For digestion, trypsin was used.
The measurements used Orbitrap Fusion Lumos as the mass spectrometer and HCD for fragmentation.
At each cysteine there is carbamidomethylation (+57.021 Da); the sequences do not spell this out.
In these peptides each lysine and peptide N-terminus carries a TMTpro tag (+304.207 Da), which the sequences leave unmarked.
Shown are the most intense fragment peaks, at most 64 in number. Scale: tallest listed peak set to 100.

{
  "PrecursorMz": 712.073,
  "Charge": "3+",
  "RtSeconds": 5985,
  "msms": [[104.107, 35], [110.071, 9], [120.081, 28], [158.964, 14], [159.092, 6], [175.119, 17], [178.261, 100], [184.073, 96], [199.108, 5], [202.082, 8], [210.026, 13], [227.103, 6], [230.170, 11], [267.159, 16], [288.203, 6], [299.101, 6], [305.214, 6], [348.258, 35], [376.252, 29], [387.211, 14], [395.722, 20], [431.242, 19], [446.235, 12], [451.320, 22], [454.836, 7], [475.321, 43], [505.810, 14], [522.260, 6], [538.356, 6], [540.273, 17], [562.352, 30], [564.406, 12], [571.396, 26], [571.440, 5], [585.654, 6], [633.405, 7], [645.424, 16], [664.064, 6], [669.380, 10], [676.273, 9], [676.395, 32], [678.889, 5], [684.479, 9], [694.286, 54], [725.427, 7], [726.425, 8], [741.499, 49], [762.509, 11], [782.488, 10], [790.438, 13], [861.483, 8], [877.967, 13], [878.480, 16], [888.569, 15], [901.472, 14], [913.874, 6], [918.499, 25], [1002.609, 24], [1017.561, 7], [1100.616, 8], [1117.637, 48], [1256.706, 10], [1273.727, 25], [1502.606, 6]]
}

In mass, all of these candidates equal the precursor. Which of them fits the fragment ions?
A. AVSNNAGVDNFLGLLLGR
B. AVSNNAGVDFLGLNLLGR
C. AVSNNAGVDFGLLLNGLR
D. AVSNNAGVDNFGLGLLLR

Select D (AVSNNAGVDNFGLGLLLR).

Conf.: 0.99
What each peak is: y1 at 175.119, y2 at 288.203, y5 at 571.396, y6 at 684.479, y7 at 741.499, y8 at 888.569, y9 at 1002.609, y10 at 1117.637, y12 at 1273.727, b1 at 376.252, b2 at 475.321, b3 at 562.352, b4 at 676.395, b5 at 790.438, b6 at 861.483, b7 at 918.499, b8 at 1017.561, y10-NH3 at 1100.616, y12-NH3 at 1256.706, b7-NH3 at 901.472, a1 at 348.258, int(SN-H2O) at 184.073, int(SN) at 202.082, imm. F at 120.081, whole tag at 305.214